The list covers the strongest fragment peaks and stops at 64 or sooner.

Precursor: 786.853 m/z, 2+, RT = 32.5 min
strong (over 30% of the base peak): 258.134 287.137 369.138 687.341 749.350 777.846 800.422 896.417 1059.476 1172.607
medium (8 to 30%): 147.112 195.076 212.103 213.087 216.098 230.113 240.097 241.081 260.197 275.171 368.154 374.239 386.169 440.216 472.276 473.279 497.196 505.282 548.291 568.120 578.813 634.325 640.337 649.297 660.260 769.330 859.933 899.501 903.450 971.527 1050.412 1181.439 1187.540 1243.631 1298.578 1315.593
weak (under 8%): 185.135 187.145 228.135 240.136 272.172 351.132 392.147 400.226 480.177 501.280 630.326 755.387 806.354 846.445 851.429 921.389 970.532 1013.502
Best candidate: QEQQYFDEMVQK - very high, 99%
Molecular formula: C68H101N17O24S | Cleavages seen: 10 of 11 | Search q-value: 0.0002 | Measured neutral mass: 1571.691 Da
What each peak is:
  777.846 p-H2O++
  896.417 y7
  1059.476 y8
  749.350 y6
  369.138 b3-NH3
  240.097 b2-H2O
  497.196 b4-NH3
  649.297 y10-H2O++
  1187.540 y9
  634.325 y5
  660.260 b5-NH3
  386.169 b3
  241.081 b2-NH3
  275.171 y2
  374.239 y3
  1298.578 y10-NH3
  1315.593 y10
  1050.412 b8-H2O
  368.154 b3-H2O
  1181.439 b9-H2O
  505.282 y4
  147.112 y1
  230.113 a2
  921.389 b7-H2O
  806.354 b6-H2O
  392.147 internal-FDE
  228.135 internal-VQ
Apparently also in the isolation window: TNALNSAVLGETQPR, charge 2, m/z 785.91; its peaks: b2 216.098, y2 272.172, b3 287.137, y4 501.280, y6 687.341, y7 800.422, y9 970.532

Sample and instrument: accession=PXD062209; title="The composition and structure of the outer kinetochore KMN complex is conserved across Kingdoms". Species of origin: Arabidopsis thaliana. Recorded for this sample: material: cell suspension culture; extract: GSrhino affinity purification, on-bead digest. The sample was digested using trypsin. Acquisition was done on Q Exactive.